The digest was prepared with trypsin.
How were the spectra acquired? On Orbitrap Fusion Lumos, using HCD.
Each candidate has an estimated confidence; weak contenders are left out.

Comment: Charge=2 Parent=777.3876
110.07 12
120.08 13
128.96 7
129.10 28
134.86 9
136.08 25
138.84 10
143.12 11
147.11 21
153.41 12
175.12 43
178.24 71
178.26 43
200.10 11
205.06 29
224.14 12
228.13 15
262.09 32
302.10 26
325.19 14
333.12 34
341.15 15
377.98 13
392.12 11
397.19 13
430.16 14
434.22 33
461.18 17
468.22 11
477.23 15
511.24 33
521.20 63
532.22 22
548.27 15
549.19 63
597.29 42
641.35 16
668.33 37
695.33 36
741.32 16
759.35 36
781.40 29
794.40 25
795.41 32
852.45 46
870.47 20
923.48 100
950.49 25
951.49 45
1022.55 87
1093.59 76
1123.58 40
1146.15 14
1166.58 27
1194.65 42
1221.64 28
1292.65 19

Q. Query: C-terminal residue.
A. The residue is lysine (K).

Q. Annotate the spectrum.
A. [(147.11, "y1 +K"), (434.22, "y4 +GTE"), (597.29, "y5 +Y"), (668.33, "y6 +A"), (781.40, "y7 +L"), (852.45, "y8 +A"), (923.48, "y9 +A"), (1022.55, "y10 +V"), (1093.59, "y11 +A"), (1221.64, "y12 +Q"), (205.06, "b2 +M[+15.9949]G"), (262.09, "b3 +G"), (333.12, "b4 +A"), (461.18, "b5 +Q"), (532.22, "b6 +A"), (129.10, "y1-H2O"), (468.22, "b6-CH4SO"), (136.08, "imm. Y")]

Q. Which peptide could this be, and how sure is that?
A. M[+15.9949]GGAQAVAALAYGTEK
Match probability: 99%
Likely also present: DGEQTAGVVFANSEK (2+, m/z 776.37): b3 302.10, b4 430.16, y4 477.23, y5 548.27, y6 695.33, y7 794.40, y9 950.49